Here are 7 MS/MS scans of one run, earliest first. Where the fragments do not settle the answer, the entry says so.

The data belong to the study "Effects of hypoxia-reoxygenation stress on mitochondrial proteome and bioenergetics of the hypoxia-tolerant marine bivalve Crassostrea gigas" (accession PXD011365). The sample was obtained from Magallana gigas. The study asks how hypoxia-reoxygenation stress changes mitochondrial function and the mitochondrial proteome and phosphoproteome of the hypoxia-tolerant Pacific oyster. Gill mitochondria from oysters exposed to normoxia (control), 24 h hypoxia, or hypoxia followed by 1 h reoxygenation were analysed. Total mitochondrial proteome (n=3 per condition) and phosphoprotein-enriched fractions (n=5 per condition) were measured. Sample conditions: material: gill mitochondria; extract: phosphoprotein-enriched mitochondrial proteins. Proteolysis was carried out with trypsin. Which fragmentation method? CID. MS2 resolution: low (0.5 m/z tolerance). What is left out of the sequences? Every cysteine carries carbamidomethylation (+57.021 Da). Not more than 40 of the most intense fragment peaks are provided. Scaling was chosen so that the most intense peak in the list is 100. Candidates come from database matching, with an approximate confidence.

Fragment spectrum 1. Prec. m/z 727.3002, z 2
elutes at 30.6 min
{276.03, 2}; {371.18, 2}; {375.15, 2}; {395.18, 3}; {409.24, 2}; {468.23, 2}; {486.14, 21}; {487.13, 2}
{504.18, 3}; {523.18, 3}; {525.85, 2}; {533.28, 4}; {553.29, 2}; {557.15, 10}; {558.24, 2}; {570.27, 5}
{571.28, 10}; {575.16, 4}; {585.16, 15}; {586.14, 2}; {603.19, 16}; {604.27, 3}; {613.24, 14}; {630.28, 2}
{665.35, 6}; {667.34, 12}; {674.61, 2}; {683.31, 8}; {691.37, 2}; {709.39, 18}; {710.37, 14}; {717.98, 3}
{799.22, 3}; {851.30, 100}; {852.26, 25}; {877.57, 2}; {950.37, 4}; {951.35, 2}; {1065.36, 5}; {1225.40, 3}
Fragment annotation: 371.18 -> b3-H2O, 486.14 -> b4-H2O, 504.18 -> b4, 523.18 -> y5, 533.28 -> y10^2+, 575.16 -> a5, 585.16 -> b5-H2O, 603.19 -> b5, 604.27 -> b5 13C, 613.24 -> y11^2+, 665.35 -> y6-H2O, 683.31 -> y6, 851.30 -> y8, 852.26 -> y8 13C, 950.37 -> y9, 951.35 -> y9 13C, 1065.36 -> y10, 1225.40 -> y11
Best hit: EVCDVPACSSSDK
Probability: 0.99
Theoretical neutral mass: 1452.5861 Da
Share of listed intensity explained: 69%
Termini: one end was not made by the enzyme
Stretches of unproven order: E1-V2, P6-A7, S9-K13

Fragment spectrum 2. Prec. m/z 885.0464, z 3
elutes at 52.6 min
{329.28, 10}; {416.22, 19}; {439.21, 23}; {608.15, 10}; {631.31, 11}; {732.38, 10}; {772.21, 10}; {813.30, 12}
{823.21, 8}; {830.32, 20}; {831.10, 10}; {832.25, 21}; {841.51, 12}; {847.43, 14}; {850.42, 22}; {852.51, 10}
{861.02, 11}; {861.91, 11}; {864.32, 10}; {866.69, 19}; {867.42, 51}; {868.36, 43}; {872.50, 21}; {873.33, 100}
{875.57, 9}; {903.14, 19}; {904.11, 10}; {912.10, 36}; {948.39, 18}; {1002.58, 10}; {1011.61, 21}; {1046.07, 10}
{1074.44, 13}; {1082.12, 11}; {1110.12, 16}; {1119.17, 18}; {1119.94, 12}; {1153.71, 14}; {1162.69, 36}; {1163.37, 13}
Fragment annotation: 329.28 -> y3, 416.22 -> y4, 631.31 -> y6, 732.38 -> y7, 813.30 -> b8-NH3, 830.32 -> b8, 847.43 -> y8, 864.32 -> y16^2+, 912.10 -> y17^2+, 948.39 -> y9, 1074.44 -> b10, 1162.69 -> b22^2+
Best hit: QTNQGGDEPFTEN(deam)TGQTDTSQSPGR
Probability: 0.35
Other candidates: QTNQGGDEPFTENTGQ(deam)TDTSQSPGR, probability 0.15; QTN(deam)QGGDEPFTENTGQTDTSQSPGR, probability 0.15; QTNQGGDEPFTENTGQTDTSQSPGR via the M+1 peak, probability 0.10; anything else, probability 0.25

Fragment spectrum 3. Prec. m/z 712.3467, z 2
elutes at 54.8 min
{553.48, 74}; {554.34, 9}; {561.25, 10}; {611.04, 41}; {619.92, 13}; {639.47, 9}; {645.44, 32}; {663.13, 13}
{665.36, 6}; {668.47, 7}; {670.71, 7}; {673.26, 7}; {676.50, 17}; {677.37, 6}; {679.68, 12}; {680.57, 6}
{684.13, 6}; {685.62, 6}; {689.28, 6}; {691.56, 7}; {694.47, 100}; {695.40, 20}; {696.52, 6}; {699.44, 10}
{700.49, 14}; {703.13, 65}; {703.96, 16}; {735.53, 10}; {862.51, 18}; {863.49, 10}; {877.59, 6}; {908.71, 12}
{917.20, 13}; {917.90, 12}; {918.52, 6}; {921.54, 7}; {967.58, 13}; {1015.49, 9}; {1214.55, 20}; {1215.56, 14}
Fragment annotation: 553.48 -> y10^2+, 561.25 -> b5, 611.04 -> y11^2+, 703.13 -> precursor-H2O^2+, 862.51 -> y8, 863.49 -> y8 13C, 1015.49 -> b9
Best hit: SDDSRPPFLSSSK via the M+1 peak
Probability: 0.75
Other candidates: anything else, probability 0.25

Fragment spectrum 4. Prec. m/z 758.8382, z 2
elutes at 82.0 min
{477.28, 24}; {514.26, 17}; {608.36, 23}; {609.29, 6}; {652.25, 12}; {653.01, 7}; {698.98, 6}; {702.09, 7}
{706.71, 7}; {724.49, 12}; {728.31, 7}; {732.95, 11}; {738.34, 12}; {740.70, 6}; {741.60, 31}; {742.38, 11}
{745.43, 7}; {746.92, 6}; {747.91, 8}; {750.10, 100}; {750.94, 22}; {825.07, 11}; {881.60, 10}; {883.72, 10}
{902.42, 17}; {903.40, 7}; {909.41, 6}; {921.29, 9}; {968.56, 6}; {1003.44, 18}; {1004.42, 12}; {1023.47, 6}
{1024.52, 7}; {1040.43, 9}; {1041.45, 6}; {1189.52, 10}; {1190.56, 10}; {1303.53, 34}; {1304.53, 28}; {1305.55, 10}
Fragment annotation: 477.28 -> y4, 514.26 -> b5, 608.36 -> y5, 609.29 -> y5 13C, 652.25 -> y11^2+, 702.09 -> y12^2+, 738.34 -> y6-NH3, 745.43 -> b7-NH3, 750.10 -> precursor-H2O^2+, 902.42 -> y7, 903.40 -> y7 13C, 909.41 -> b8, 1003.44 -> y8, 1004.42 -> y8 13C, 1023.47 -> b9-NH3, 1040.43 -> b9, 1041.45 -> b9 13C, 1189.52 -> y10, 1303.53 -> y11, 1304.53 -> y11 13C
Best hit: NVNGETFFMSQN(deam)K
Probability: 0.65
Other candidates: NVNGETFFMSQ(deam)NK, probability 0.30
The fragments leave the site open.

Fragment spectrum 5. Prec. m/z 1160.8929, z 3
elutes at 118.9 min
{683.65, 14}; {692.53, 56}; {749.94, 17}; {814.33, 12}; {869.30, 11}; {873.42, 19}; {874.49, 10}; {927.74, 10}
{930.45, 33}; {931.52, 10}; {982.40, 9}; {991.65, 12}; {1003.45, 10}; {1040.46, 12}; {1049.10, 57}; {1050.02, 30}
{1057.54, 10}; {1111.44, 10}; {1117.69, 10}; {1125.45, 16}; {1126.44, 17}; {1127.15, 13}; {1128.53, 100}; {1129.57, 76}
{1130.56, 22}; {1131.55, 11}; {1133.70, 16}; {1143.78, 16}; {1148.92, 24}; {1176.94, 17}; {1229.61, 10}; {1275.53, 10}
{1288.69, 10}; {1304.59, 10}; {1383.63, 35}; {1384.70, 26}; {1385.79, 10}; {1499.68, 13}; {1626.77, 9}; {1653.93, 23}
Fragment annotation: 692.53 -> y13^2+, 749.94 -> y14^2+, 814.33 -> y15^2+, 873.42 -> y7, 874.49 -> y7 13C, 927.74 -> b16^2+ or y17^2+, 930.45 -> y8, 931.52 -> y8 13C, 982.40 -> b17-H2O^2+, 991.65 -> b17^2+, 1049.10 -> b18^2+, 1111.44 -> y10-NH3, 1126.44 -> y20^2+ or b20^2+, 1128.53 -> y10, 1129.57 -> y10 13C, 1176.94 -> b21^2+, 1229.61 -> y11, 1275.53 -> b23^2+, 1304.59 -> b24^2+, 1383.63 -> y13, 1384.70 -> y13 13C, 1626.77 -> y15
Best hit: LATEQSEEQVLHMEDLQDPGTPTGPPLEYVR via the M+1 peak
Probability: 0.85
Other candidates: anything else, probability 0.15
Theoretical neutral mass: 3478.6562 Da
Share of listed intensity explained: 68%
Stretches of unproven order: L1-L16, P19-G20, P22-T23, P25-R31

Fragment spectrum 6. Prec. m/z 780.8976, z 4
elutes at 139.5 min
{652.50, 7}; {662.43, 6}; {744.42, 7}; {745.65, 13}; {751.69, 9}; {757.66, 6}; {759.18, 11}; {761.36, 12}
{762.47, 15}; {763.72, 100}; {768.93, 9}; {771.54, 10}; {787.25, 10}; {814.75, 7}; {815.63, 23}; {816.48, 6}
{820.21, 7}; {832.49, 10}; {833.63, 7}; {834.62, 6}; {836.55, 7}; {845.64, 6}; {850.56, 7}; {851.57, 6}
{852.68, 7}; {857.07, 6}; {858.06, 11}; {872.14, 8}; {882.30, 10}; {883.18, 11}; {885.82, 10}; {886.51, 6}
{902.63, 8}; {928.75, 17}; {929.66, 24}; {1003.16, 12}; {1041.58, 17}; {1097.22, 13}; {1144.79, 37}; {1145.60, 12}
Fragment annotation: 652.50 -> y11^2+, 662.43 -> b6, 744.42 -> b7-NH3, 759.18 -> y13^2+, 761.36 -> b7, 763.72 -> y20^3+, 787.25 -> y21^3+, 815.63 -> y14^2+, 832.49 -> b8, 850.56 -> b16-H2O^2+, 858.06 -> y23^3+, 872.14 -> y15^2+, 929.66 -> y16^2+ or b9, 1003.16 -> y17^2+, 1144.79 -> y20^2+
Best hit: YINSAIVAPDAFDIINVEADKQLSNDQR via the M+1 peak
Probability: 0.85
Other candidates: anything else, probability 0.15
Theoretical neutral mass: 3118.5571 Da
Share of listed intensity explained: 55%
Stretches of unproven order: Y1-A5, P9-A11, F12-D13, N16-V17, E18-R28

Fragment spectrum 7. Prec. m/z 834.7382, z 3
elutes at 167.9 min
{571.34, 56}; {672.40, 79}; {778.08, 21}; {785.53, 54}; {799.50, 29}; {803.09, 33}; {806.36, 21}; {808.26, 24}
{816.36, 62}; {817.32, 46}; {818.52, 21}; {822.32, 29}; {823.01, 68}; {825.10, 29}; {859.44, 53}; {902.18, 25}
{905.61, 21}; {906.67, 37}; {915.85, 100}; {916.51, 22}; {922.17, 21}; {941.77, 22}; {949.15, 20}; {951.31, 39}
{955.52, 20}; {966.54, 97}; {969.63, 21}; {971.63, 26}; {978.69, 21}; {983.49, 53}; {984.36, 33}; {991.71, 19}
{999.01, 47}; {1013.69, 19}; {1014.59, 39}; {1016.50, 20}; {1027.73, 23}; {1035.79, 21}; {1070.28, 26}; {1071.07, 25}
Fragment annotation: no assignments
Best hit: unidentified